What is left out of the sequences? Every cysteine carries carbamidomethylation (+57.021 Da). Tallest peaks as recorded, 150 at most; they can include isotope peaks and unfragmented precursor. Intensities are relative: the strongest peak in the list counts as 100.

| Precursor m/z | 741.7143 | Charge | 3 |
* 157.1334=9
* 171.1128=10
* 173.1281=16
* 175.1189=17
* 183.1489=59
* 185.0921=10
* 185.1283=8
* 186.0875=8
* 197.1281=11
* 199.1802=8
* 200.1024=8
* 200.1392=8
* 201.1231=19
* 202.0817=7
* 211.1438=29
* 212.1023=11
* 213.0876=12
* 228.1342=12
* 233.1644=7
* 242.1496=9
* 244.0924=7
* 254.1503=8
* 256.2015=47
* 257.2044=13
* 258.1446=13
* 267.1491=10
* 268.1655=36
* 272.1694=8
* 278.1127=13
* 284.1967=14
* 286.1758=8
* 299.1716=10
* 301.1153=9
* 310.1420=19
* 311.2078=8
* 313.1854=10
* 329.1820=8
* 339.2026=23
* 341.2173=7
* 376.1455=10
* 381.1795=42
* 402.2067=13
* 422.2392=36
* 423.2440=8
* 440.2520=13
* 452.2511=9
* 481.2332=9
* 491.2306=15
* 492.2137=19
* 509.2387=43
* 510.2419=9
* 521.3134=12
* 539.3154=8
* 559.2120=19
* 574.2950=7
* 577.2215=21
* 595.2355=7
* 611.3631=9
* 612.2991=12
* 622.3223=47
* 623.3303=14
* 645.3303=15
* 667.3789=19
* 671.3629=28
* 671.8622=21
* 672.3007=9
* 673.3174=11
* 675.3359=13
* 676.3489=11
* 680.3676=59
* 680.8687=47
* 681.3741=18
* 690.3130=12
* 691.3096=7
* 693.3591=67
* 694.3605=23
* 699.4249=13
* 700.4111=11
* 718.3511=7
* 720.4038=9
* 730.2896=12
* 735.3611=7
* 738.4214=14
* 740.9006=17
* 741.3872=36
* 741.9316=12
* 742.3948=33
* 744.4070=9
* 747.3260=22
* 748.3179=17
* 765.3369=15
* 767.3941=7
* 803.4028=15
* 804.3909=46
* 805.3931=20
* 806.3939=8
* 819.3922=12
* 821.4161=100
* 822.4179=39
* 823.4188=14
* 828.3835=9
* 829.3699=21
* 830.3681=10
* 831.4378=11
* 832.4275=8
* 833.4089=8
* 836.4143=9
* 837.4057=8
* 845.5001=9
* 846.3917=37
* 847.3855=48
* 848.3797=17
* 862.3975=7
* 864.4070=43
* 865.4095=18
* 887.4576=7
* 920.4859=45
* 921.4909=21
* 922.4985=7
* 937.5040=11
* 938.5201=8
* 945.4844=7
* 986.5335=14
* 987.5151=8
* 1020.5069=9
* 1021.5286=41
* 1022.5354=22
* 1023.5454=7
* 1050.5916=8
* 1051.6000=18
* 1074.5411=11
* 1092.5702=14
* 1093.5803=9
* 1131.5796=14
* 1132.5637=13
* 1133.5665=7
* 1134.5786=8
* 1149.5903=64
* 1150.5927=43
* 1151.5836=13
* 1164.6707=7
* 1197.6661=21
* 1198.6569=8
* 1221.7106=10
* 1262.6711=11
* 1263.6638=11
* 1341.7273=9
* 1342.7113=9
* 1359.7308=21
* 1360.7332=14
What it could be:
- ETYNSLGVPIGATVQAIQAM(+31.99)K, fairly confident, 90%
Elemental formula: C96H159N25O33S
Calculated monoisotopic mass: 2222.1253 Da
Share of listed intensity explained: 65%
Bond coverage: 14 of 20
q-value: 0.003
Peak identities:
| m/z | ion |
|---|---|
| 157.1334 | int AI-CO |
| 171.1128 | int LG |
| 173.1281 | int SL-CO |
| 183.1489 | int PI-CO |
| 185.1283 | int AI |
| 197.1281 | int VP |
| 200.1024 | int QA |
| 200.1392 | int VQ-CO |
| 201.1231 | int SL |
| 202.0817 | int NS |
| 211.1438 | int PI |
| 213.0876 | b2-H2O |
| 228.1342 | int VQ |
| 242.1496 | int IQ |
| 254.1503 | int GVP |
| 258.1446 | int SLG |
| 268.1655 | int PIG |
| 278.1127 | int YN |
| 299.1716 | int VQA |
| 310.1420 | y2 |
| 313.1854 | int QAI |
| 329.1820 | int TVQ |
| 339.2026 | int PIGA |
| 376.1455 | b3-H2O |
| 381.1795 | y3 |
| 440.2520 | int PIGAT |
| 491.2306 | y4-H2O |
| 492.2137 | y4-NH3 |
| 509.2387 | y4 |
| 510.2419 | y4 M+1 |
| 539.3154 | int PIGATV |
| 577.2215 | b5-H2O |
| 595.2355 | b5 |
| 622.3223 | y5 |
| 623.3303 | y5 M+1 |
| 671.3629 | y13-H2O++ |
| 671.8622 | y13-H2O++ M+1 |
| 680.3676 | y13++ |
| 680.8687 | y13++ M+1 |
| 681.3741 | y13++ M+2 |
| 690.3130 | b6-H2O |
| 693.3591 | y6 |
| 694.3605 | y6 M+1 |
| 747.3260 | b7-H2O |
| 748.3179 | b7-NH3 |
| 765.3369 | b7 |
| 804.3909 | y7-NH3 |
| 805.3931 | y7-NH3 M+1 |
| 806.3939 | y7-NH3 M+2 |
| 821.4161 | y7 |
| 822.4179 | y7 M+1 |
| 823.4188 | y7 M+2 |
| 836.4143 | a8 |
| 846.3917 | b8-H2O |
| 847.3855 | b8-NH3 |
| 864.4070 | b8 |
| 865.4095 | b8 M+1 |
| 920.4859 | y8 |
| 921.4909 | y8 M+1 |
| 922.4985 | y8 M+2 |
| 1021.5286 | y9 |
| 1022.5354 | y9 M+1 |
| 1023.5454 | y9 M+2 |
| 1074.5411 | b10 |
| 1092.5702 | y10 |
| 1093.5803 | y10 M+1 |
| 1132.5637 | y11-NH3 |
| 1133.5665 | y11-NH3 M+1 |
| 1134.5786 | y11-NH3 M+2 |
| 1149.5903 | y11 |
| 1150.5927 | y11 M+1 |
| 1262.6711 | y12 |
| 1263.6638 | y12 M+1 |
| 1341.7273 | y13-H2O |
| 1342.7113 | y13-NH3 |
| 1359.7308 | y13 |
| 1360.7332 | y13 M+1 |

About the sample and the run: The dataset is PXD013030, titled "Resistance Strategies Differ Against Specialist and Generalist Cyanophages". Recorded for this sample: organism: Synechococcus; treatment: uninfected. The digest was prepared with trypsin. Instrument: Q Exactive, HCD.